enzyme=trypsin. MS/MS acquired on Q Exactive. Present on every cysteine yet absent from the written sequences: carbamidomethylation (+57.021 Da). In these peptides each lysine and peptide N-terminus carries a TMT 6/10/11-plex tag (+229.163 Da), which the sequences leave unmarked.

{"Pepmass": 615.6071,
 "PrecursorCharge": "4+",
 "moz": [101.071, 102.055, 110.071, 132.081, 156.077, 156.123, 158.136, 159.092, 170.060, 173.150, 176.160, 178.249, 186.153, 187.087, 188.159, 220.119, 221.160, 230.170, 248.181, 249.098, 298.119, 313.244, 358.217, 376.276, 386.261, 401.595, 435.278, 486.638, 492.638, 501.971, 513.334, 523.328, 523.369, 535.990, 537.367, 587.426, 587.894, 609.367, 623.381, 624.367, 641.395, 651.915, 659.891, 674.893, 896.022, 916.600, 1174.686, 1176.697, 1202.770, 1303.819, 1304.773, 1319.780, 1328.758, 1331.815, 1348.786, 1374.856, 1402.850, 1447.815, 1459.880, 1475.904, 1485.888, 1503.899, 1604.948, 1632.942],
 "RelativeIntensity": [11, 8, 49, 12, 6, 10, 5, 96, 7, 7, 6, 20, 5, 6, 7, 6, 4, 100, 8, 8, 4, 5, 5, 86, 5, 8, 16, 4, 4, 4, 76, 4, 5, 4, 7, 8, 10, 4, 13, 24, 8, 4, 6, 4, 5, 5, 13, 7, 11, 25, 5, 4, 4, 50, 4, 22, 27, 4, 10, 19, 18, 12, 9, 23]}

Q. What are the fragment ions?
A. 376.276 is y1, 513.334 is y2, 641.395 is y3, 587.426 is b1, 537.367 is b3^2+, 1202.770 is b4, 401.595 is b4^3+, 1331.815 is b5, 1402.850 is b6, 1503.899 is b7, 501.971 is b7^3+, 1632.942 is b8, 623.381 is y3-H2O, 624.367 is y3-NH3, 1485.888 is b7-H2O, 1303.819 is a5, 1374.856 is a6, 1475.904 is a7, 1604.948 is a8, 101.071 is Q immonium, 102.055 is E immonium, 110.071 is H immonium, 159.092 is W immonium, 230.170 is cleaved tag

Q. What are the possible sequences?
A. KKEEEATEWQHK, probability 99%